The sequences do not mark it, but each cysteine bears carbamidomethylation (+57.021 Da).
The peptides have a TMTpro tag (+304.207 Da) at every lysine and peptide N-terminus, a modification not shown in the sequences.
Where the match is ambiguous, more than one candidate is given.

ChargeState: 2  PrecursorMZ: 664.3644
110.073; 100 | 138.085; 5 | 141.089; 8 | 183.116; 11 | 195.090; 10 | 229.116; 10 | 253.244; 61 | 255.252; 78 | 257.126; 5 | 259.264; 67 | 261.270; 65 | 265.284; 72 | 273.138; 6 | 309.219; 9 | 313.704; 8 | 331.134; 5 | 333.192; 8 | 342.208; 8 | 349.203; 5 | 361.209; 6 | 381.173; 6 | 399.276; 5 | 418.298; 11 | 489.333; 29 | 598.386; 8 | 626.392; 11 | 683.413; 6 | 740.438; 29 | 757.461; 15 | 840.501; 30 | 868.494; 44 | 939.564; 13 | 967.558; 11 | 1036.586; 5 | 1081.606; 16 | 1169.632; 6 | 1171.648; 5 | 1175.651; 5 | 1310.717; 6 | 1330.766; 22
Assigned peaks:
- 110.073: imm. H
- 229.116: y2-H2O+
- 418.298: b1+
- 489.333: b2+
- 626.392: b3+
- 683.413: b4+
- 740.438: b5+
- 840.501: a6+
- 868.494: b6+
- 939.564: a7+
- 967.558: b7+
- 1081.606: b8+
Suggested sequence: LAHGGQVNLD
ID confidence: 99%
Modifications: only the fixed ones | Molecular formula: C51[13C]7H95N15[15N]2O18 | Calculated mass: 1326.7217 Da | Error: -5.6 ppm | Matched intensity: 37% | Backbone bonds with an ion: 8 of 9 | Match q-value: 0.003 | Source protein: NSFL1 cofactor p47 (Nsfl1c, G3H6Y6) | Organism: Cricetulus griseus | Order taken from the database: L9-D10

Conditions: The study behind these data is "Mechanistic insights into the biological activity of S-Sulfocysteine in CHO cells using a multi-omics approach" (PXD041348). Sample source (organism): Cricetulus griseus. The proteins were cleaved with trypsin. What were the spectra measured on? timsTOF Pro.